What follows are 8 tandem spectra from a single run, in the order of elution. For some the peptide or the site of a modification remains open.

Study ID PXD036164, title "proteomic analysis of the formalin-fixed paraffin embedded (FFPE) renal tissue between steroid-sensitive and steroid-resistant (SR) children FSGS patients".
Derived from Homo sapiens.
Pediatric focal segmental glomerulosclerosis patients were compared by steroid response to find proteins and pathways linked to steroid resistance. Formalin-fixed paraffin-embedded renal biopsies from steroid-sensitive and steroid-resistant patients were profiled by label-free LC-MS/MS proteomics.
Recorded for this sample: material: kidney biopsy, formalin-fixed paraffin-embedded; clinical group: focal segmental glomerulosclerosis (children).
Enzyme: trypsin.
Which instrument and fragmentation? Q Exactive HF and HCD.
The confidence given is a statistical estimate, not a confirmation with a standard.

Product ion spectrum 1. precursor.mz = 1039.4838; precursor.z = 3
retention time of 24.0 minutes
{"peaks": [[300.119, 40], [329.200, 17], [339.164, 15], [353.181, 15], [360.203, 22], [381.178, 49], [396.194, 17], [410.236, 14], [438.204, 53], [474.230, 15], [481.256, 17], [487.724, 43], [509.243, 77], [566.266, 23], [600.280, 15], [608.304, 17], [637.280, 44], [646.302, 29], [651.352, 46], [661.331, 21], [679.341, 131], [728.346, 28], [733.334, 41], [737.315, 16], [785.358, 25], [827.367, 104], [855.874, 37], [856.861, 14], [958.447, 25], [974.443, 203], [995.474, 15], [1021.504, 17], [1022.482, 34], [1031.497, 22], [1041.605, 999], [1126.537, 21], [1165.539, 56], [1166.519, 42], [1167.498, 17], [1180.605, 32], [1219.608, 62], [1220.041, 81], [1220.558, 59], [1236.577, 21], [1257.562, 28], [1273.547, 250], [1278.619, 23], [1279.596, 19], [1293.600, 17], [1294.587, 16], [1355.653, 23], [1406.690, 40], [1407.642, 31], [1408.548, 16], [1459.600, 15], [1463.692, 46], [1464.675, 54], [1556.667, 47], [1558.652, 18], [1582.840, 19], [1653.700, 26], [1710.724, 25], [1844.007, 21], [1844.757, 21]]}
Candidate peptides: {"GLP(+15.99)GPP(+15.99)GAP(+15.99)GPQGFQGPPGEP(+15.99)GEP(+15.99)GASGP(+15.99)M(+15.99)GPR": "outside chance, 35%", "something else": "favoured, 65%"}
Identified fragments:
646.302	y(6)
733.334	y(7)
974.443	y(10)
487.724	y(10)^2+
1273.547	y(13)
637.280	y(13)^2+
1459.600	y(15)
1556.667	y(16)
1653.700	y(17)
827.367	y(17)^2+
1710.724	y(18)
855.874	y(18)^2+
608.304	b(7)
679.341	b(8)
1278.619	b(14)
1406.690	b(15)
1463.692	b(16)
1464.675	y(31)-H2O^2+
661.331	b(8)-H2O
651.352	a(8)
300.119	int(GEP(+15.99))
339.164	int(PP(+15.99)GA)
381.178	int(P(+15.99)GPP(+15.99))
600.280	int(P(+15.99)GPQGF)

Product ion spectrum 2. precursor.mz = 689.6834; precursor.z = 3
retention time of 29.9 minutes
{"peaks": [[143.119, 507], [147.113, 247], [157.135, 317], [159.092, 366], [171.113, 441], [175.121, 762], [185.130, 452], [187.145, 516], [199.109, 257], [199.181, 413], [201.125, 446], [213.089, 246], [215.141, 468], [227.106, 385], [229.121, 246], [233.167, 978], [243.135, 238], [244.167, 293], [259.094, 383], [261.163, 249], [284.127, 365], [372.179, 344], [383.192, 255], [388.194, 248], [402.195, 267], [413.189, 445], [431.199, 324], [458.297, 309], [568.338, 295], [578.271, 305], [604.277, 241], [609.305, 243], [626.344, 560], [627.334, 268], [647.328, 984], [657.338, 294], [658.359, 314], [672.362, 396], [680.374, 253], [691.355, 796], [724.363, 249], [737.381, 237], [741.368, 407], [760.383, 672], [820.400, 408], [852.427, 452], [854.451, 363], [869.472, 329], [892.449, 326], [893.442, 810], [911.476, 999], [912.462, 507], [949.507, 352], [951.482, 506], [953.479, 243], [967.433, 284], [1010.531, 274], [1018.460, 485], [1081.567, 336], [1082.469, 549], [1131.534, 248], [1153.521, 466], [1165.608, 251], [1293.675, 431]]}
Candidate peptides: {"FLGTEPEPDAVGLDSGH(+57.02)IR": "favoured, 70%", "something else": "outside chance, 30%"}
Identified fragments:
175.121	y(1)
626.344	y(5)
741.368	y(6)
854.451	y(7)
911.476	y(8)
1010.531	y(9)
1081.567	y(10)
1293.675	y(12)
647.328	y(12)^2+
760.383	y(14)^2+
261.163	b(2)
609.305	y(5)-NH3
893.442	y(8)-H2O
951.482	y(18)-H2O^2+
233.167	a(2)
284.127	int(PDA)
383.192	int(PDAV)

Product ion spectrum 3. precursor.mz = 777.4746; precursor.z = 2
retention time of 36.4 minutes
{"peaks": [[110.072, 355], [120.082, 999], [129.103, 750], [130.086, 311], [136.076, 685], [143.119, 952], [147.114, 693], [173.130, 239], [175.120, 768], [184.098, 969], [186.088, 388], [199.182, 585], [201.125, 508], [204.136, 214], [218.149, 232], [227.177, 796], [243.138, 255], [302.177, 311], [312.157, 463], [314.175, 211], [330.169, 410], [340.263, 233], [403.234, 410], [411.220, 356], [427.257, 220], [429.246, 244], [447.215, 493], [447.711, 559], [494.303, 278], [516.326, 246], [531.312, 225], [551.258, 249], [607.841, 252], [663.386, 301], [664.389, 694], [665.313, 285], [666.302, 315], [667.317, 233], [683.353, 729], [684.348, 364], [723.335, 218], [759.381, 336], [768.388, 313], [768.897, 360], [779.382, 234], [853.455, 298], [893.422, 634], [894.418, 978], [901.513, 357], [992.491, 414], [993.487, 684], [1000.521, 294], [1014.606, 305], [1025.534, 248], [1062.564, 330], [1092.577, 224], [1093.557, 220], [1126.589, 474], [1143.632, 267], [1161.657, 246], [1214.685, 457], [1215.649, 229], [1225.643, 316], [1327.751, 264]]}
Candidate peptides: {"ILLAELEQLK(+14.02)GQGK": "outside chance, 35%", "ILLAELE(+14.02)QLKGQGK": "outside chance, 15%", "something else": "uncertain, 50%"}
Too few site-determining ions to place the modification firmly.
Identified fragments, taking the likeliest candidate:
147.114	y(1)
204.136	y(2)
901.513	y(8)
1014.606	y(9)
1143.632	y(10)
1214.685	y(11)
607.841	y(11)^2+
1327.751	y(12)
664.389	y(12)^2+
227.177	b(2)
340.263	b(3)
129.103	y(1)-H2O
130.086	y(1)-NH3
199.182	a(2)
314.175	int(LAE)
427.257	int(LLAE)

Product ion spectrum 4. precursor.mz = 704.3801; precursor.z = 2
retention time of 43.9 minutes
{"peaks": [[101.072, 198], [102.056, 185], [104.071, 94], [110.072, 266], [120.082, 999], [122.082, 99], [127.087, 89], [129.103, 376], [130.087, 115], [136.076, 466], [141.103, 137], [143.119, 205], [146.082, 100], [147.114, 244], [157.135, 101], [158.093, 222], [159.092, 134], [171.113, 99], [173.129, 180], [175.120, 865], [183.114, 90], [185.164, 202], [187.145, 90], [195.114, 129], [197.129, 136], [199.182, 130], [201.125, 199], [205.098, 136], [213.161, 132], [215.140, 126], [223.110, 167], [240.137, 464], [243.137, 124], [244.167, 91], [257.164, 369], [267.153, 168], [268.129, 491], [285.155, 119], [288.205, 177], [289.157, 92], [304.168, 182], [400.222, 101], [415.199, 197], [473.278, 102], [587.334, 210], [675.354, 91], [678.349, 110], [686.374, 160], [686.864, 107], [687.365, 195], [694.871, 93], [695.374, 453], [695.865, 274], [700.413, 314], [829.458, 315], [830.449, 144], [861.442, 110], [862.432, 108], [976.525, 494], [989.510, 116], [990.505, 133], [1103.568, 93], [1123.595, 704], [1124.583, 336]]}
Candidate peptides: not identified

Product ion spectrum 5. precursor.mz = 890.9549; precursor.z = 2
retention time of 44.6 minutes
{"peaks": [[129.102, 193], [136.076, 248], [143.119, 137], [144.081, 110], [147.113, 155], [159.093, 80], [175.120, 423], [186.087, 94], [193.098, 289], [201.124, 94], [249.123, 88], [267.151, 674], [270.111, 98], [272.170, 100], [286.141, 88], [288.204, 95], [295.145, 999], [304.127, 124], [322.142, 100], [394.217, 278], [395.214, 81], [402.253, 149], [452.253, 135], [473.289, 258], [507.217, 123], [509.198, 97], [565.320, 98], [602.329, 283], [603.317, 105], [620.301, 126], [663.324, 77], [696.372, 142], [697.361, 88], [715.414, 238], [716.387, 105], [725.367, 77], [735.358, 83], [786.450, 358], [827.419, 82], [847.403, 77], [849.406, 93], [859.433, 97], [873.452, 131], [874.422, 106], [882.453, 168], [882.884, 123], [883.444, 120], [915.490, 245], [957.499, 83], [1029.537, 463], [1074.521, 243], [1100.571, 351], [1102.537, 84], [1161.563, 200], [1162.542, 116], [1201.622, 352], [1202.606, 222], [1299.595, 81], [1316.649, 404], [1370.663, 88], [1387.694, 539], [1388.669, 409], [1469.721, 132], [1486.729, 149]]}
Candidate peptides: {"FFVADTANEALEAAK(+27.99)R": "probable, 90%"}
Molecular formula: C79H121N21O26
Matched intensity: 54%
Identified fragments:
175.120	y(1)
473.289	y(4)
602.329	y(5)
715.414	y(6)
786.450	y(7)
915.490	y(8)
1029.537	y(9)
1100.571	y(10)
1201.622	y(11)
1316.649	y(12)
1387.694	y(13)
295.145	b(2)
394.217	b(3)
1370.663	y(13)-NH3
1469.721	y(14)-NH3
1161.563	b(11)-H2O
1162.542	b(11)-NH3
267.151	a(2)
186.087	int(AN)
286.141	int(VAD)

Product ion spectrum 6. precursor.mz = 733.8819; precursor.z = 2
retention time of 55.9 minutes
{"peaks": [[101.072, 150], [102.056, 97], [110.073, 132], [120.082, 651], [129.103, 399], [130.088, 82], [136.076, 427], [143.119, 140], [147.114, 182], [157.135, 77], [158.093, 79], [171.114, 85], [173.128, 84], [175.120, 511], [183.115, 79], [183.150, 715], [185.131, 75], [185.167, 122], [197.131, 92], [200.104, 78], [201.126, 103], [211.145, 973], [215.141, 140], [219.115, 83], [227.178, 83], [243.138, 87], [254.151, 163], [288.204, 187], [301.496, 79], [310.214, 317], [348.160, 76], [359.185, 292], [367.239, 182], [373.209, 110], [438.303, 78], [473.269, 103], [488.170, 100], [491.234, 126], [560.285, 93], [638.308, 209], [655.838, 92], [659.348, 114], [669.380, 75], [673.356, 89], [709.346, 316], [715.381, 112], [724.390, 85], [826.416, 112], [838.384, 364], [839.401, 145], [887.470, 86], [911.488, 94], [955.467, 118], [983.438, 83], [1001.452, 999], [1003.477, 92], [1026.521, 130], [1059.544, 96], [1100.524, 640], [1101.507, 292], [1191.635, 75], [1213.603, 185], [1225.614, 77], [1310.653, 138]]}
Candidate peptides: {"GVPLVYEAFNW(+15.99)R": "favoured, 75%", "something else": "outside chance, 25%"}
Identified fragments:
175.120	y(1)
491.234	y(3)
638.308	y(4)
709.346	y(5)
838.384	y(6)
1001.452	y(7)
1100.524	y(8)
1213.603	y(9)
1310.653	y(10)
655.838	y(10)^2+
254.151	b(3)
367.239	b(4)
158.093	y(1)-NH3
359.185	y(2)-H2O
983.438	y(7)-H2O
129.103	a(2)
183.150	int(PL-CO)
197.131	int(VP)
211.145	int(PL)
219.115	int(AF)
310.214	int(VPL)
673.356	int(PLVYEA)
102.056	immonium E
120.082	immonium F
136.076	immonium Y

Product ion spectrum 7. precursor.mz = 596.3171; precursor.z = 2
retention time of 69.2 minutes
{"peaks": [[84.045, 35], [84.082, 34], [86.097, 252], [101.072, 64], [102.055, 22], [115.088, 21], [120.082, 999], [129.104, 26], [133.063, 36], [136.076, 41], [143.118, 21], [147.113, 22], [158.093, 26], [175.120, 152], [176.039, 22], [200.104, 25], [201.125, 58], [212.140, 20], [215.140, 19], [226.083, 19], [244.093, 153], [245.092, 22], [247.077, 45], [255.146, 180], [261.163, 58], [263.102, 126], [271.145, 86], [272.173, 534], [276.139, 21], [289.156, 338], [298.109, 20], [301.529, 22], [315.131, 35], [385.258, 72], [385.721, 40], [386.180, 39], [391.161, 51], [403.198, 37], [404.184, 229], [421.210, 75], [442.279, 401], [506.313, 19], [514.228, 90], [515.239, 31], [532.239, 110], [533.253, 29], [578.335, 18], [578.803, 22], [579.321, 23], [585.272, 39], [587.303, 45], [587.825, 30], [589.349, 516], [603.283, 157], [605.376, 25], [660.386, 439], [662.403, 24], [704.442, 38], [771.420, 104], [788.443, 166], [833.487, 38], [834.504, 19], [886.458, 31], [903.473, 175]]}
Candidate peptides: {"(+27.99)-LFDQAFGLPR": "probable, 90%"}
Molecular formula: C56H82N14O15
Matched intensity: 84%
Identified fragments:
175.120	y(1)
272.173	y(2)
385.258	y(3)
442.279	y(4)
589.349	y(5)
660.386	y(6)
788.443	y(7)
903.473	y(8)
289.156	b(2)
404.184	b(3)
532.239	b(4)
603.283	b(5)
158.093	y(1)-NH3
255.146	y(2)-NH3
771.420	y(7)-NH3
271.145	b(2)-H2O
514.228	b(4)-H2O
585.272	b(5)-H2O
261.163	a(2)
200.104	int(QA)
244.093	int(DQ)
263.102	int(FD)
315.131	int(DQA)
391.161	int(FDQ)
84.045	immonium Q-NH3
86.097	immonium L/I
101.072	immonium Q
120.082	immonium F

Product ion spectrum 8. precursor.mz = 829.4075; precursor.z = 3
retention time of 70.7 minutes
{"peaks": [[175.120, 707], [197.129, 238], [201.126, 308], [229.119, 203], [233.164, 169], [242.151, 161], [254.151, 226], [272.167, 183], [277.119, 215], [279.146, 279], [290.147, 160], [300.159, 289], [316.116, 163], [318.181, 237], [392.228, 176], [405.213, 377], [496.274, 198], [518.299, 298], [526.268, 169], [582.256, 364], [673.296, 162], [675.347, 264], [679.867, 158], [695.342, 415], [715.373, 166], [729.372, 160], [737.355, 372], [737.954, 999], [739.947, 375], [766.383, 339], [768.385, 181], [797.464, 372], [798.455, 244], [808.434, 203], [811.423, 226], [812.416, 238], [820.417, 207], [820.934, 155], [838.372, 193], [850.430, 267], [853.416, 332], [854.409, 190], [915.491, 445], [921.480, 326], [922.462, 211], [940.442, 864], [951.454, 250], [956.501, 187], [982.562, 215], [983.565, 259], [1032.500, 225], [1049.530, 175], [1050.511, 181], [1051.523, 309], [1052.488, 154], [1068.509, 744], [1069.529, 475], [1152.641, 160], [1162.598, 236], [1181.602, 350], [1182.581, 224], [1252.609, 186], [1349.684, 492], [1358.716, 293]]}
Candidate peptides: {"EFVE(+57.02)EFIWPAIQSSALYEDR": "outside chance, 30%", "EFVEE(+57.02)FIWPAIQSSALYEDR": "outside chance, 30%", "(+57.02)-EFVEEFIWPAIQSSALYEDR": "outside chance, 5%", "something else": "outside chance, 35%"}
Too few site-determining ions to place the modification firmly.
Identified fragments, taking the likeliest candidate:
175.120	y(1)
290.147	y(2)
582.256	y(4)
695.342	y(5)
766.383	y(6)
853.416	y(7)
940.442	y(8)
1068.509	y(9)
1181.602	y(10)
1252.609	y(11)
1349.684	y(12)
675.347	y(12)^2+
768.385	y(13)^2+
277.119	b(2)
838.372	b(6)
951.454	b(7)
1050.511	y(9)-H2O
673.296	b(5)-H2O